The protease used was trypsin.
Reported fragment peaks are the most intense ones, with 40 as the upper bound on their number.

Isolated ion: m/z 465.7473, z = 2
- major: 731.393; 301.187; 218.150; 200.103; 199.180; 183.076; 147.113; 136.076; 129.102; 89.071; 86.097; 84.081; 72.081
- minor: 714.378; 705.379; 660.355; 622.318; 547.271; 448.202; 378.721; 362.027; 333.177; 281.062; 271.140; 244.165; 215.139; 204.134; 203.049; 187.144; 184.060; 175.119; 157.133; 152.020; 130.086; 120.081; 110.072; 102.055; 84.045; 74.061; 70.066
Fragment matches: 147.113 (y_1 +K), 218.150 (y_2 +A), 333.177 (y_3 +D), 448.202 (y_4 +D), 547.271 (y_5 +V), 660.355 (y_6 +I), 731.393 (y_7 +A), 200.103 (b_2 +AQ), 271.140 (b_3 +A), 129.102 (y_1-H2O), 130.086 (y_1-NH3), 183.076 (b_2-NH3), 72.081 (imm(V)), 84.045 (imm(Q-NH3)), 84.081 (imm(K-NH3)), 86.097 (imm(L/I))
Possible sequences:
1. AQAIVDDAK 0.99
Mods: none; Theoretical neutral mass: 929.4818 Da; Mass error: -1.9 ppm; Matched intensity: 61%; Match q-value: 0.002; Measured neutral mass: 929.480 Da; Order not shown by the fragments: A1-Q2